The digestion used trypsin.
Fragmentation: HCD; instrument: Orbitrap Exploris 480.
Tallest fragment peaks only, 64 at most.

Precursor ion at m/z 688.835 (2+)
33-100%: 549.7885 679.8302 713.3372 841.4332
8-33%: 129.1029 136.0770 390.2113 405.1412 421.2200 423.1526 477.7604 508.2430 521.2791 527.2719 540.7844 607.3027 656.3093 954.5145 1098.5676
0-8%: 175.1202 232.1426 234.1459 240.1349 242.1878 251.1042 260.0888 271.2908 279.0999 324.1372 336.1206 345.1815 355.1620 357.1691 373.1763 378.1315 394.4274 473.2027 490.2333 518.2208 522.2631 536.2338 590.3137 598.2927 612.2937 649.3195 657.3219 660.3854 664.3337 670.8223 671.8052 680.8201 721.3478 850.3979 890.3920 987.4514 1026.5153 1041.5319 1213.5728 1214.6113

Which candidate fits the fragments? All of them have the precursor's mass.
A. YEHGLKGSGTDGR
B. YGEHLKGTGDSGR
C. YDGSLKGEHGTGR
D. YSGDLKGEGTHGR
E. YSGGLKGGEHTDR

C: YDGSLKGEHGTGR.

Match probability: 0.99
Assigned peaks:
- y7, 713.3372
- y11^2, 549.7885
- y8, 841.4332
- precursor-H2O^2, 679.8302
- y12^2, 607.3027
- y5, 527.2719
- y8^2, 421.2200
- y4, 390.2113
- y9^2, 477.7604
- b4, 423.1526
- y9, 954.5145
- y11-H2O^2, 540.7844
- b4-H2O, 405.1412
- Y immonium, 136.0770
- y6, 656.3093
- y11, 1098.5676
- a5, 508.2430
- y10^2, 521.2791
- b3, 336.1206
- b8, 850.3979
- b2, 279.0999
- int LK, 242.1878
- b5-H2O, 518.2208
- y12-H2O^2, 598.2927
- b9, 987.4514
- y1, 175.1202
- int DGSL, 373.1763
- int DGS, 260.0888
- a2, 251.1042
- b5, 536.2338
- y7^2, 357.1691
- b7, 721.3478
- y2, 232.1426
- b6, 664.3337